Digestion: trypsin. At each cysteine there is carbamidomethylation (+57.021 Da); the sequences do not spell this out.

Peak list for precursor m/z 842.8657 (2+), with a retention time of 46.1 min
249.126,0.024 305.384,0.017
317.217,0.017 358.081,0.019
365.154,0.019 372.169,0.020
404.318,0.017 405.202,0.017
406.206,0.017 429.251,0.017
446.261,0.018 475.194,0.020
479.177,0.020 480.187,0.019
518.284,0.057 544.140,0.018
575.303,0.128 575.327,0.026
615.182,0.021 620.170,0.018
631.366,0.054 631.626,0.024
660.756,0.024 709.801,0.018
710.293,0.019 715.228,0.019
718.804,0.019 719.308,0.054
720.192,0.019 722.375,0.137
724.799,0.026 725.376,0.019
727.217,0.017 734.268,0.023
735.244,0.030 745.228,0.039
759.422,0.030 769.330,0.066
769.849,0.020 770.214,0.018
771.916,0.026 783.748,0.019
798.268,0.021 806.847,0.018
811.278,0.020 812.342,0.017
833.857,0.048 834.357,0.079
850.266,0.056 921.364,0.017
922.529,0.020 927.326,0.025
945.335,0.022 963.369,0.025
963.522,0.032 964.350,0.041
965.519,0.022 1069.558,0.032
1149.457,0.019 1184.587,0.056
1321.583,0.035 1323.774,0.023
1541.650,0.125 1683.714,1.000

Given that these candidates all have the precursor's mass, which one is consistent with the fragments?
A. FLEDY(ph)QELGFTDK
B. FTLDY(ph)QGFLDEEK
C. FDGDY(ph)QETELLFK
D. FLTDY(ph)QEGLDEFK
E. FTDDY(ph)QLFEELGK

Option E. Compare the matched b and y ions: 2 for A, 4 for B, 1 for C, 1 for D and 11 for E.

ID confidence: firm, 99%
Peak identities:
b2	249.126
y3	317.217
y4	446.261
b4	479.177
y5	575.303
y11-H2O²⁺	709.801
y11-NH3²⁺	710.293
y11²⁺	718.804
y6	722.375
y12²⁺	769.330
p-H2O²⁺	833.857
p-NH3²⁺	834.357
b6	850.266
b7-H2O	945.335
y8	963.522
y10	1321.583